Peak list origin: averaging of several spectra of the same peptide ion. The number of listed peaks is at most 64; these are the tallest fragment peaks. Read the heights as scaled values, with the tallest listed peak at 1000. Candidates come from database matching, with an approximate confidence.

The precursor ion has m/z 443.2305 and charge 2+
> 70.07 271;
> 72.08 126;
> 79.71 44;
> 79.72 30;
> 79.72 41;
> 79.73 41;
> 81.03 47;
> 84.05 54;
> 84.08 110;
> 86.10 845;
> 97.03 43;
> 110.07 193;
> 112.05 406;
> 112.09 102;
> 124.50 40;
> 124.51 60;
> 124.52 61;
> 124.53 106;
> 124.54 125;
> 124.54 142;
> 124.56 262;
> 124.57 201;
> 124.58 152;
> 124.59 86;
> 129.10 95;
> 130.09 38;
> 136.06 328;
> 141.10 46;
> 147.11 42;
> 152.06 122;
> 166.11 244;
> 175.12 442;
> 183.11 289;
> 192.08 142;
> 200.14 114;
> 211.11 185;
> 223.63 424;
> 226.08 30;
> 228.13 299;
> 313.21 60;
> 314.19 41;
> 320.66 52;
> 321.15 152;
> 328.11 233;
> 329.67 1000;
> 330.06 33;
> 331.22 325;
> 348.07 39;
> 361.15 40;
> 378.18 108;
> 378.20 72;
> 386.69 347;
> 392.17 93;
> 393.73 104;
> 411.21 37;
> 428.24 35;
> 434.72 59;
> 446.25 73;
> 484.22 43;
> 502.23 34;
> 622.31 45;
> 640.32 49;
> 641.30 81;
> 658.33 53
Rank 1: LNPDDRR (99%)
Chemical formula: C35H60N14O13
Theoretical neutral mass: 884.4464 Da
Explained intensity: 52%
From protein: Dipeptide transport ATP-binding protein DppF (dppF, P37313)
Residues: 268-274
What each peak is: y1 (175.12); y2 (331.22); y3 (446.25); y5 (658.33); y5++ (329.67); y6++ (386.69); b2 (228.13); y2-H2O (313.21); y2-NH3 (314.19); y3-H2O (428.24); y5-H2O (640.32); y5-NH3 (641.30); y5-H2O++ (320.66); y5-NH3++ (321.15); y6-NH3++ (378.18); b2-NH3 (211.11); a2 (200.14); prec-NH3++ (434.72); PDD internal (328.11); PDDR internal (484.22); imm P (70.07); imm L/I (86.10); imm R-NH3 (112.09)

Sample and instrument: This sample is of Escherichia coli origin. The fragments were produced by HCD.